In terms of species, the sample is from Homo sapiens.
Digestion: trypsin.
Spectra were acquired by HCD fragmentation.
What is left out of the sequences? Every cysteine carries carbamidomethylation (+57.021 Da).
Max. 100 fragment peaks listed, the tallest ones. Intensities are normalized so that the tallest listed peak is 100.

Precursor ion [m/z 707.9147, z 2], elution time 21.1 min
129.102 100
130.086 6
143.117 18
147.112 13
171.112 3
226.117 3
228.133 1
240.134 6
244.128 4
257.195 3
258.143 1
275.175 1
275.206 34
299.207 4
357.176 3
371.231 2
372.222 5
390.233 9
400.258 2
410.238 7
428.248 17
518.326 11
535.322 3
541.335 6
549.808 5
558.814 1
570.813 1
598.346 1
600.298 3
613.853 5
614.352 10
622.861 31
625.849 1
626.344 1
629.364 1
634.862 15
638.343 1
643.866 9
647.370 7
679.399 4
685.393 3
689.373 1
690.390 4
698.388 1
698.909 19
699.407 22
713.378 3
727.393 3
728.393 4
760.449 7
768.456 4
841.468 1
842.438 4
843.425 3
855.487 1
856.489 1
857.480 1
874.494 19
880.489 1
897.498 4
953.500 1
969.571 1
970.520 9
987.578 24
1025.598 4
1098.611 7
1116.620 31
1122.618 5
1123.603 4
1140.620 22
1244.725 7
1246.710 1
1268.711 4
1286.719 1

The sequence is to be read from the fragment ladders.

Precursor (2+) at m/z 707.9147: neutral mass 1413.815 Da.

Take water plus a proton (19.018) as the start and read the y series from the C-terminus:
y1 147.112: +128.094 = K
y2 275.206: +128.094 = K
y3 390.233: +115.027 = D
y4 518.326: +128.093 = K
y5 647.370: +129.044 = E
y6 760.449: +113.079 = L/I
y7 874.494: +114.045 = N
y8 987.578: +113.084 = L/I
y9 1116.620: +129.042 = E
y10 1244.725: +128.105 = K
Taking the last y ion from MH+ leaves 170.10 = a mass that would fit A + V, or G + L/I

b series read N-terminus first; origin at a proton (1.007):
b2 171.112: +170.105 = a mass that would fit A + V, or G + L/I
b3 299.207: +128.095 = K
b4 428.248: +129.041 = E
b5 541.335: +113.087 = L/I
b7 768.456: +227.121 = a mass that would fit A + R, or L/I + N, or Q + V
b8 897.498: +129.042 = E
b9 1025.598: +128.100 = K
b10 1140.620: +115.022 = D
b11 1268.711: +128.091 = K
Delta mass, final b ion to full peptide (MH+ minus water): 128.10 = K

What the steps support is {170.105}KELNLEKDKK; they leave the rest open. I and L are not distinguished.

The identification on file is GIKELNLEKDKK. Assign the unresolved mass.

GI weighs 170.106, for the gap of 170.105.
The peptide's calculated mass is 1413.819 Da.

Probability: 99%
Fragment matches: 129.102 -> y1-H2O | 130.086 -> y1-NH3 | 143.117 -> a2 | 147.112 -> y1 | 171.112 -> b2 | 228.133 -> internal-LN | 240.134 -> internal-KE-H2O | 244.128 -> internal-KD | 257.195 -> y2-H2O | 258.143 -> internal-KE | 275.206 -> y2 | 299.207 -> b3 | 357.176 -> internal-ELN | 372.222 -> y3-H2O | 390.233 -> y3 | 410.238 -> b4-H2O | 428.248 -> b4 | 518.326 -> y4 | 541.335 -> b5 | 549.808 -> y9-H2O²⁺ | 558.814 -> y9²⁺ | 570.813 -> b10²⁺ | 613.853 -> y10-H2O²⁺ | 614.352 -> y10-NH3²⁺ | 622.861 -> y10²⁺ | 625.849 -> b11-H2O²⁺ | 626.344 -> b11-NH3²⁺ | 629.364 -> y5-H2O | 634.862 -> b11²⁺ | 638.343 -> b6-NH3 | 647.370 -> y5 | 679.399 -> y11²⁺ | 698.909 -> p-H2O²⁺ | 699.407 -> p-H2O²⁺ M+1 | 760.449 -> y6 | 768.456 -> b7 | 856.489 -> y7-H2O | 874.494 -> y7 | 897.498 -> b8 | 969.571 -> y8-H2O | 987.578 -> y8 | 1025.598 -> b9 | 1098.611 -> y9-H2O | 1116.620 -> y9 | 1122.618 -> b10-H2O | 1123.603 -> b10-NH3 | 1140.620 -> b10 | 1244.725 -> y10 | 1268.711 -> b11